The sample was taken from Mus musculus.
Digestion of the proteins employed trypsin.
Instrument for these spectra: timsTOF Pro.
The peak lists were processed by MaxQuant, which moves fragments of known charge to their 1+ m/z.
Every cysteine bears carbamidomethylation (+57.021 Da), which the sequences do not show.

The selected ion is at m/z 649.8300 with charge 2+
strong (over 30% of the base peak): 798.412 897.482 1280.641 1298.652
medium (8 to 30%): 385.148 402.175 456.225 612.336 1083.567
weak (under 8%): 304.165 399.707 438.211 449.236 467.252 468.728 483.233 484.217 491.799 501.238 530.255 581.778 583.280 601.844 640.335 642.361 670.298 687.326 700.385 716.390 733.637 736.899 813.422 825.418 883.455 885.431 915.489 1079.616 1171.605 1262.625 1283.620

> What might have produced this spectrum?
{"QSWVWK[hydroxyisobutyryl]ELH": 0.90}

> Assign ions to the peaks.
b3-NH3+ (385.148), y5++ (399.707), b3+ (402.175), y6++ (449.236), b4-H2O+ (483.233), b4-NH3+ (484.217), b4+ (501.238), int. WK[hydroxyisobutyryl]E (530.255), y4+ (612.336), b5-NH3+ (670.298), b5+ (687.326), y5+ (798.412), b6-H2O+ (883.455), y6+ (897.482), y7+ (1083.567), precursor+ (1298.652)

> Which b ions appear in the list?
b3, b4 and b5.

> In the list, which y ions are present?
y4, y5, y6 and y7.

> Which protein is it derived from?
Electron transfer flavoprotein-ubiquinone oxidoreductase, mitochondrial (Etfdh, Q921G7), residues 440 to 448.

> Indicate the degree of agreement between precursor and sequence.
Referenced to the computed m/z of 649.8300, the error is -0.1 ppm.